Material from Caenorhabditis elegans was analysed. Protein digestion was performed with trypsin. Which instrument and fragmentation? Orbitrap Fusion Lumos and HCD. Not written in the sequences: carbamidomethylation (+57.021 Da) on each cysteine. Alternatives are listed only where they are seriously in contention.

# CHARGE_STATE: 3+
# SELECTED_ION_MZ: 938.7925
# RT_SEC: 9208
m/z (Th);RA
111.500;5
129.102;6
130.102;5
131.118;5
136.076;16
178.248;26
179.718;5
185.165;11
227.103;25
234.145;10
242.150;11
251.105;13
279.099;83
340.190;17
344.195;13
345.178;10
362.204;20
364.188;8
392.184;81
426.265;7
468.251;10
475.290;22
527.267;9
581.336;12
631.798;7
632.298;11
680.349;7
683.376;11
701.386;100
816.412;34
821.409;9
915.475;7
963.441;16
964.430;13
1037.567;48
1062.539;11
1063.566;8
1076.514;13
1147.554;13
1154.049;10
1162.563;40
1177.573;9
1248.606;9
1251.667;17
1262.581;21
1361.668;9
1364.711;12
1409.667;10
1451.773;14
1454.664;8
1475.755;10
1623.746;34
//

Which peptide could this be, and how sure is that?
- YDIVPEIWEGHNLADFVDPEIQSK (confidence 99%)

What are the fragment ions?
234.145: y2
362.204: y3
475.290: y4
701.386: y6
816.412: y7
915.475: y8
1062.539: y9
1177.573: y10
1248.606: y11
1361.668: y12
1475.755: y13
1162.563: y20(2+)
279.099: b2
392.184: b3
129.102: y1-18
344.195: y3-18
345.178: y3-17
683.376: y6-18
1154.049: y20-17(2+)
251.105: a2
364.188: a3
227.103: int(PE)
242.150: int(IQ)
340.190: int(PEI)
136.076: Y immonium

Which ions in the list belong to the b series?
b2 and b3.

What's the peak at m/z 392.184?
m/z 392.184 = b3; the first 3 residues (YDI), charge 1+.

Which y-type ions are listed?
y2, y3, y4, y6, y7, y8, y9, y10, y11, y12, y13 and y20.

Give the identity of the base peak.
The peak at m/z 701.386 comes from y6, that is, the last 6 residues (PEIQSK), charge 1+.